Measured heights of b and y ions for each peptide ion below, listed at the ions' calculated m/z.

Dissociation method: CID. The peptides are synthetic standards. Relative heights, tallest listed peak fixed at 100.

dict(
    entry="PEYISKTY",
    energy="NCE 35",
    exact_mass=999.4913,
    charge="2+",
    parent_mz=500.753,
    ions=[(182.081, 17, "y1"), (227.103, 58, "b2"), (283.129, 28, "y2"), (387.705, 3, "y6 2+"), (390.166, 38, "b3"), (410.216, 22, "b7 2+"), (411.224, 8, "y3"), (452.227, 2, "y7 2+"), (503.250, 4, "b4"), (590.282, 10, "b5"), (611.340, 28, "y5"), (718.377, 39, "b6"), (774.403, 100, "y6"), (819.425, 15, "b7"), (903.446, 14, "y7")]
)

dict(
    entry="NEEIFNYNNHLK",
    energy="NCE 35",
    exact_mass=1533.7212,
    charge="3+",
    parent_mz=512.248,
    ions=[(199.132, 2, "y3 2+"), (244.093, 9, "b2"), (373.135, 4, "b3"), (394.706, 2, "y6 2+"), (451.728, 6, "y7 2+"), (486.219, 3, "b4"), (525.262, 17, "y8 2+"), (581.804, 32, "y9 2+"), (625.342, 2, "y5"), (638.273, 4, "b10 2+"), (646.325, 100, "y10 2+"), (710.846, 10, "y11 2+"), (788.405, 1, "y6")]
)

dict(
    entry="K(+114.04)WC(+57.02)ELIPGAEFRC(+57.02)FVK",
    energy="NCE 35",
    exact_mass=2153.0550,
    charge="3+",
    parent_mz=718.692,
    ions=[(246.181, 1, "y2"), (355.194, 3, "y5 2+"), (393.250, 1, "y3"), (416.195, 1, "b5 2+"), (429.224, 23, "b2"), (472.737, 7, "b6 2+"), (493.250, 2, "y7 2+"), (528.768, 2, "y8 2+"), (553.280, 2, "y4"), (557.279, 3, "y9 2+"), (585.292, 2, "b9 2+"), (589.255, 11, "b3"), (605.805, 92, "y10 2+"), (649.814, 1, "b10 2+"), (662.348, 19, "y11 2+"), (709.381, 6, "y5"), (783.411, 22, "y13 2+"), (801.398, 2, "b12 2+"), (831.382, 14, "b5"), (856.450, 5, "y6"), (863.426, 100, "y14 2+"), (881.414, 3, "b13 2+"), (944.466, 29, "b6"), (954.948, 4, "b14 2+"), (956.466, 16, "y15 2+"), (985.492, 4, "y7"), (1004.482, 7, "b15 2+"), (1041.519, 1, "b7"), (1056.530, 1, "y8"), (1113.551, 4, "y9"), (1210.604, 32, "y10"), (1298.620, 1, "b10"), (1323.688, 1, "y11")]
)

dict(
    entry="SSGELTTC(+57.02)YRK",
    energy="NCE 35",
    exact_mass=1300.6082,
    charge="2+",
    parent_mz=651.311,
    ions=[(232.093, 2, "b3"), (303.214, 5, "y2"), (361.135, 13, "b4"), (414.705, 4, "y6 2+"), (466.277, 12, "y3"), (471.247, 13, "y7 2+"), (474.219, 8, "b5"), (535.769, 9, "y8 2+"), (564.279, 64, "y9 2+"), (575.267, 6, "b6"), (578.259, 4, "b10 2+"), (607.795, 21, "y10 2+"), (626.308, 27, "y4"), (676.315, 1, "b7"), (727.356, 62, "y5"), (828.403, 100, "y6"), (941.487, 49, "y7"), (999.409, 2, "b9"), (1070.530, 3, "y8"), (1127.551, 6, "y9"), (1155.510, 11, "b10")]
)

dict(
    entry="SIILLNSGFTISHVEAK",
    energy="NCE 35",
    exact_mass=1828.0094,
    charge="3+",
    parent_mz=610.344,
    ions=[(201.123, 4, "b2"), (314.207, 4, "b3"), (427.292, 3, "b4"), (540.376, 2, "b5"), (544.790, 1, "y10 2+"), (588.306, 1, "y11 2+"), (645.328, 11, "y12 2+"), (701.870, 13, "y13 2+"), (758.412, 17, "y14 2+"), (806.441, 2, "b15 2+"), (814.954, 100, "y15 2+")]
)

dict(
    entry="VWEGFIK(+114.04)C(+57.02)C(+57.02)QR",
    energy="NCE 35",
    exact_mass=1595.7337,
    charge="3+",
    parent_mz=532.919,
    ions=[(175.119, 2, "y1"), (286.155, 27, "b2"), (303.178, 2, "y2"), (312.123, 1, "y4 2+"), (415.198, 4, "b3"), (433.192, 13, "y5 2+"), (463.208, 4, "y3"), (472.219, 1, "b4"), (487.758, 3, "b7 2+"), (489.734, 8, "y6 2+"), (563.268, 5, "y7 2+"), (591.779, 30, "y8 2+"), (619.287, 3, "b5"), (623.239, 13, "y4"), (647.789, 44, "b9 2+"), (656.300, 100, "y9 2+"), (732.372, 5, "b6"), (749.340, 49, "y10 2+"), (865.377, 3, "y5")]
)

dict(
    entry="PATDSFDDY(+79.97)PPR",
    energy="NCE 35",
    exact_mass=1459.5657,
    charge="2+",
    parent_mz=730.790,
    ions=[(270.145, 5, "b3"), (272.172, 2, "y2"), (369.224, 31, "y3"), (385.172, 26, "b4"), (472.204, 7, "b5"), (495.192, 2, "y7 2+"), (538.708, 2, "y8 2+"), (612.254, 100, "y4"), (619.272, 7, "b6"), (646.745, 8, "y10 2+"), (682.264, 6, "y11 2+"), (842.308, 44, "y6"), (849.326, 52, "b8"), (989.376, 34, "y7"), (1076.408, 48, "y8"), (1092.356, 14, "b9"), (1189.409, 1, "b10"), (1191.435, 18, "y9"), (1286.461, 2, "b11"), (1292.483, 23, "y10"), (1363.520, 4, "y11")]
)

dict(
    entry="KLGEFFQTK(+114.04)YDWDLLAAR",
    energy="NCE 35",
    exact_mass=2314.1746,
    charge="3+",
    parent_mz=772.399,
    ions=[(242.186, 3, "b2"), (246.156, 9, "y2"), (272.184, 4, "y5 2+"), (288.163, 2, "b5 2+"), (299.208, 4, "b3"), (317.193, 28, "y3"), (422.737, 4, "y7 2+"), (428.250, 12, "b4"), (430.277, 38, "y4"), (476.250, 2, "b8 2+"), (480.251, 5, "y8 2+"), (543.361, 48, "y5"), (561.783, 2, "y9 2+"), (575.319, 27, "b5"), (597.319, 34, "b9 2+"), (658.388, 88, "y6"), (678.851, 19, "b10 2+"), (682.852, 17, "y10 2+"), (722.387, 40, "b6"), (733.375, 27, "y11 2+"), (736.364, 100, "b11 2+"), (797.405, 9, "y12 2+"), (829.404, 25, "b12 2+"), (844.468, 94, "y7"), (850.446, 47, "b7"), (870.939, 17, "y13 2+"), (886.918, 48, "b13 2+"), (943.460, 32, "b14 2+"), (944.473, 11, "y14 2+"), (951.493, 32, "b8"), (959.495, 100, "y8"), (1000.002, 45, "b15 2+"), (1008.994, 6, "y15 2+"), (1035.520, 27, "b16 2+"), (1037.505, 34, "y16 2+"), (1071.039, 22, "b17 2+"), (1094.047, 45, "y17 2+"), (1122.558, 91, "y9"), (1193.631, 9, "b9"), (1356.695, 2, "b10"), (1364.696, 6, "y10"), (1465.743, 3, "y11"), (1471.722, 2, "b11")]
)

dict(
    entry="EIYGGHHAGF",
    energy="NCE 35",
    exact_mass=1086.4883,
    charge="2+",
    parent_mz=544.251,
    ions=[(166.086, 8, "y1"), (223.108, 10, "y2"), (243.134, 13, "b2"), (294.145, 18, "y3"), (313.146, 1, "y6 2+"), (341.656, 8, "y7 2+"), (397.683, 3, "b7 2+"), (406.197, 4, "b3"), (423.188, 100, "y8 2+"), (431.204, 11, "y4"), (433.201, 12, "b8 2+"), (461.712, 32, "b9 2+"), (463.219, 2, "b4"), (479.730, 13, "y9 2+"), (520.240, 2, "b5"), (568.263, 6, "y5"), (625.284, 12, "y6"), (657.299, 4, "b6"), (682.306, 41, "y7"), (794.358, 10, "b7"), (845.369, 65, "y8"), (865.395, 4, "b8"), (922.417, 6, "b9"), (958.453, 2, "y9")]
)

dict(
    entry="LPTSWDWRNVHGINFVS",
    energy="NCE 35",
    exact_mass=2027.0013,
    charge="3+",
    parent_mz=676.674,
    ions=[(636.335, 5, "y6"), (664.847, 3, "y11 2+"), (696.844, 1, "b11 2+"), (700.330, 7, "b6"), (781.897, 3, "b13 2+"), (838.918, 11, "b14 2+"), (858.916, 1, "y14 2+"), (909.440, 6, "y15 2+"), (912.452, 100, "b15 2+"), (957.966, 3, "y16 2+"), (961.987, 32, "b16 2+")]
)

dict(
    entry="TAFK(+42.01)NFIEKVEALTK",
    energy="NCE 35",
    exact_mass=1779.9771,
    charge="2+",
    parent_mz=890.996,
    ions=[(320.160, 5, "b3"), (361.245, 15, "y3"), (394.747, 1, "y7 2+"), (432.282, 41, "y4"), (432.734, 3, "b7 2+"), (490.266, 11, "b4"), (497.256, 1, "b8 2+"), (515.811, 3, "y9 2+"), (561.324, 38, "y5"), (589.345, 3, "y10 2+"), (604.309, 7, "b5"), (610.837, 19, "b10 2+"), (646.366, 8, "y11 2+"), (660.393, 20, "y6"), (675.359, 13, "b11 2+"), (710.877, 20, "b12 2+"), (731.419, 40, "y12 2+"), (751.377, 16, "b6"), (767.419, 11, "b13 2+"), (788.488, 63, "y7"), (804.953, 100, "y13 2+"), (817.943, 29, "b14 2+"), (840.472, 17, "y14 2+"), (864.461, 24, "b7"), (917.530, 55, "y8"), (993.504, 23, "b8"), (1030.614, 61, "y9"), (1121.599, 21, "b9"), (1177.683, 63, "y10"), (1220.667, 31, "b10"), (1291.726, 78, "y11"), (1349.710, 38, "b11"), (1420.747, 32, "b12"), (1461.831, 14, "y12"), (1533.831, 29, "b13"), (1608.900, 4, "y13"), (1634.879, 9, "b14")]
)

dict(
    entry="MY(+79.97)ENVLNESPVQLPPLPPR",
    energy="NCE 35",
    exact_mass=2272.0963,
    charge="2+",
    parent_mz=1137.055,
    ions=[(369.224, 18, "y3"), (375.077, 2, "b2"), (504.120, 1, "b3"), (579.361, 2, "y5"), (618.163, 3, "b4"), (676.414, 100, "y6"), (717.231, 12, "b5"), (789.498, 15, "y7"), (830.315, 8, "b6"), (917.557, 10, "y8"), (944.358, 4, "b7"), (950.020, 2, "y17 2+"), (1016.625, 1, "y9"), (1071.535, 1, "y18 2+"), (1073.401, 16, "b8"), (1113.678, 32, "y10"), (1160.433, 6, "b9"), (1200.710, 31, "y11"), (1329.753, 9, "y12"), (1356.554, 5, "b11"), (1443.795, 22, "y13"), (1484.613, 6, "b12"), (1556.880, 16, "y14"), (1597.697, 54, "b13"), (1655.948, 2, "y15"), (1694.750, 1, "b14"), (1769.991, 2, "y16"), (1904.886, 27, "b16")]
)

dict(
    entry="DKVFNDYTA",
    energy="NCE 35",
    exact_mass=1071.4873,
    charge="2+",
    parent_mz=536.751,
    ions=[(191.103, 12, "y2"), (244.129, 11, "b2"), (343.198, 10, "b3"), (354.166, 9, "y3"), (360.172, 2, "b6 2+"), (441.703, 7, "b7 2+"), (469.193, 29, "y4"), (479.237, 17, "y8 2+"), (490.266, 50, "b4"), (492.227, 100, "b8 2+"), (583.236, 27, "y5"), (604.309, 17, "b5"), (719.336, 18, "b6"), (730.304, 20, "y6"), (829.373, 25, "y7"), (882.399, 45, "b7"), (983.447, 32, "b8")]
)